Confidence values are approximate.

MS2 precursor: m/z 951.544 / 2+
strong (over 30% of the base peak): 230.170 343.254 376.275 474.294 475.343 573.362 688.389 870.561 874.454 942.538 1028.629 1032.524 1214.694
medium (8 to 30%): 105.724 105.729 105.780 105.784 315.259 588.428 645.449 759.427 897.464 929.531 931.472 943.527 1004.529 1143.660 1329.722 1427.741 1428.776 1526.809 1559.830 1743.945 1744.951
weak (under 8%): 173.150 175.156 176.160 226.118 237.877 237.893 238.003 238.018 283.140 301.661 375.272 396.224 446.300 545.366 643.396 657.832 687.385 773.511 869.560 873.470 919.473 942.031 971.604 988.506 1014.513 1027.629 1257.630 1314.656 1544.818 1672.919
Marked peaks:
  376.275 y1 +K[+229.1629]
  475.343 y2 +V
  588.428 y3 +I
  645.449 y4 +G
  773.511 y5 +Q
  870.561 y6 +P
  971.604 y7 +T
  1028.629 y8 +G
  1143.660 y9 +D
  1214.694 y10 +A
  1329.722 y11 +D
  1428.776 y12 +V
  1559.830 y13 +M
  343.254 b1 +[+229.1629]-I
  474.294 b2 +M
  573.362 b3 +V
  688.389 b4 +D
  759.427 b5 +A
  874.454 b6 +D
  931.472 b7 +G
  1032.524 b8 +T
  1257.630 b10 +PQ
  1314.656 b11 +G
  1427.741 b12 +I
  1526.809 b13 +V
  1014.513 b8-H2O
  315.259 a1
  446.300 a2
  545.366 a3
  1004.529 a8
  942.538 precursor-H2O++
  226.118 internal PQ
  283.140 internal PQG
  396.224 internal PQGI
  230.170 whole tag
Candidates, best first: {"[+229.1629]-IMVDADGTPQGIVK[+229.1629]": 0.99}
Mods: a TMT 6/10/11-plex tag on the N-terminus and a TMT 6/10/11-plex tag on K14; Chemical formula: C78[13C]8H146N18[15N]2O25S; Monoisotopic mass: 1901.0698 Da; Matched intensity: 83%; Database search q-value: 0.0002; Neutral mass: 1901.073 Da

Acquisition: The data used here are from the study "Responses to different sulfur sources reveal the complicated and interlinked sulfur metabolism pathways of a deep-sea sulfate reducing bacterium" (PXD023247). The sample was obtained from Oceanidesulfovibrio marinus. Recorded for this sample: run type: fraction series; strain: CS1; material: cells. The digestion used trypsin. The measurements used Q Exactive Plus as the mass spectrometer and HCD for fragmentation.